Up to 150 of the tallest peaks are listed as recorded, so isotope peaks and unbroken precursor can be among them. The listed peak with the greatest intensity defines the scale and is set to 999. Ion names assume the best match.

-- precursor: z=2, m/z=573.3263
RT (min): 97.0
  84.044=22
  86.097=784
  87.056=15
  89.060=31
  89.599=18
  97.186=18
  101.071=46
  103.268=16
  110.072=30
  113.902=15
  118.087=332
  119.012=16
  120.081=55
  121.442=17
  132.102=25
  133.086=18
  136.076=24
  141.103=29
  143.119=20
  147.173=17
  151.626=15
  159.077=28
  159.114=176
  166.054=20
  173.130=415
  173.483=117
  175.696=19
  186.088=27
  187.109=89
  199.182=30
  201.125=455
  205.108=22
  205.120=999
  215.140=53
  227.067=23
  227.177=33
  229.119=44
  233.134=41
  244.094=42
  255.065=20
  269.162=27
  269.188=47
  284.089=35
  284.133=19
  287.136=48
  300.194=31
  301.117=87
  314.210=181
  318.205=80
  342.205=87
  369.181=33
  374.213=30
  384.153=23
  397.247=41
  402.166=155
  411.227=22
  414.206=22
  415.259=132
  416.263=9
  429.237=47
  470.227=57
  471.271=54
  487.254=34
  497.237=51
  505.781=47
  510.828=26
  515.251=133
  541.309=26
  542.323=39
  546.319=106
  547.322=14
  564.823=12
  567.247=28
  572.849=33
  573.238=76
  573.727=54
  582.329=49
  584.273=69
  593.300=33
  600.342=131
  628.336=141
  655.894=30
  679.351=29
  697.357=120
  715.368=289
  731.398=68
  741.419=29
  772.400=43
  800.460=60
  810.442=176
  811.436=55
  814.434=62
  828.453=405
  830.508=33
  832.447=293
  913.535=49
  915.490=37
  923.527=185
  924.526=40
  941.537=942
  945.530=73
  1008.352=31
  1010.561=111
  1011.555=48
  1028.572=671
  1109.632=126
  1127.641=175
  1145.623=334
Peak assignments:
m/z 118.09: y1 +V
m/z 205.12: y2 +S
m/z 318.21: y3 +L
m/z 546.32: y5 +DL
m/z 731.40: y7 +GQ
m/z 832.45: y8 +T
m/z 945.53: y9 +I
m/z 201.13: b2 +SL
m/z 314.21: b3 +I
m/z 415.26: b4 +T
m/z 600.34: b6 +GQ
m/z 715.37: b7 +D
m/z 828.45: b8 +L
m/z 941.54: b9 +L
m/z 1028.57: b10 +S
m/z 187.11: y2-H2O
m/z 300.19: y3-H2O
m/z 814.43: y8-H2O
m/z 397.25: b4-H2O
m/z 582.33: b6-H2O
m/z 697.36: b7-H2O
m/z 810.44: b8-H2O
m/z 923.53: b9-H2O
m/z 1010.56: b10-H2O
m/z 173.13: a2
m/z 800.46: a8
m/z 159.08: int(TG)
m/z 186.09: int(GQ)
m/z 199.18: int(LI-CO)
m/z 215.14: int(IT)
m/z 227.18: int(LI)
m/z 229.12: int(DL)
m/z 244.09: int(QD)
m/z 287.14: int(TGQ)
m/z 301.12: int(GQD)
m/z 342.21: int(DLL)
m/z 402.17: int(TGQD)
m/z 429.24: int(DLLS)
m/z 84.04: immonium Q-NH3
m/z 86.10: immonium L/I
m/z 101.07: immonium Q
m/z 416.26: b4 iso1
m/z 547.32: y5 iso1
m/z 924.53: b9-H2O iso1
Suggested sequence: SLITGQDLLSV
P(correct): 99%
Could also be: nothing close
Molecular formula: C50H88N12O18 | Monoisotopic mass: 1144.6340 Da | Backbone bonds with an ion: 8 of 10 | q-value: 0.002 | Protein's organism: Homo sapiens | Neutral mass: 1144.638 Da | Residues whose order the peaks leave open: S1-L2, G5-Q6

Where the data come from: This one is from Homo sapiens. Experimental condition: run type: fraction series; strain: SK-N-MC expressing HLA-A*02:01; material: cells; health: Ewing sarcoma; treatment: untreated; extract: HLA class I peptides (bb7.2 immunoprecipitation); fraction: 1. The peptides under study were measured in the absence of a protease digestion step. For these measurements the instrument was Orbitrap Fusion.